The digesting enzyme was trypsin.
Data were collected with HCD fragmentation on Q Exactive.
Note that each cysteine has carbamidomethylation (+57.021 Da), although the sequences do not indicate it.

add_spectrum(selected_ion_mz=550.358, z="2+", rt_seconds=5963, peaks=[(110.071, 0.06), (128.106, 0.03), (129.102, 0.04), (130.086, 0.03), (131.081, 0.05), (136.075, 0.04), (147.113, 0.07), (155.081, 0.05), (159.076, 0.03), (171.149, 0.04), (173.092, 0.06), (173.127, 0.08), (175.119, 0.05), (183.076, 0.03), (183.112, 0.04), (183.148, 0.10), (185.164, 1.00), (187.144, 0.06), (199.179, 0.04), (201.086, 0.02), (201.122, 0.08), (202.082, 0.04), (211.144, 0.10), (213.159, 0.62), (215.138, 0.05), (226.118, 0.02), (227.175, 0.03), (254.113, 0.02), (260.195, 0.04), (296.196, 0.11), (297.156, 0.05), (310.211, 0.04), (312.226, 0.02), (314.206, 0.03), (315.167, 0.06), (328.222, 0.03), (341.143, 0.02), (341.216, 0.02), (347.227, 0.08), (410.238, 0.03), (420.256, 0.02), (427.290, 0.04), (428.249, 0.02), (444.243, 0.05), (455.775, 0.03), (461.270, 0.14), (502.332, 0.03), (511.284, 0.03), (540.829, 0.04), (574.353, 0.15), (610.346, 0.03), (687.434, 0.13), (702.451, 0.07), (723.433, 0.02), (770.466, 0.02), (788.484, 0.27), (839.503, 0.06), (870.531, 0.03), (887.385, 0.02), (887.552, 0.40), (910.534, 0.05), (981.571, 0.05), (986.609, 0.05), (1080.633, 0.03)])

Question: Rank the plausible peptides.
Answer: IVVTLINSLK (confidence 0.99)

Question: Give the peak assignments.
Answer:
147.113  y1
260.195  y2
347.227  y3
461.270  y4
574.353  y5
687.434  y6
788.484  y7
887.552  y8
213.159  b2
312.226  b3
129.102  y1-H2O
130.086  y1-NH3
444.243  y4-NH3
770.466  y7-H2O
870.531  y8-NH3
185.164  a2
173.127  internal-VT-CO
183.112  internal-VT-H2O
187.144  internal-TL-CO
199.179  internal-LI-CO
201.122  internal-VT
202.082  internal-NS
215.138  internal-TL
227.175  internal-LI
296.196  internal-VTL-H2O
297.156  internal-INS-H2O
310.211  internal-TLI-H2O
314.206  internal-VTL
315.167  internal-INS
328.222  internal-TLI
341.216  internal-LIN
427.290  internal-VTLI
428.249  internal-LINS

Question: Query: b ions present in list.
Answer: b2 and b3.

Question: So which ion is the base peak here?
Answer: Ion: a2. m/z: 185.164. Corresponds to the first 2 residues (IV), charge 1+, minus CO.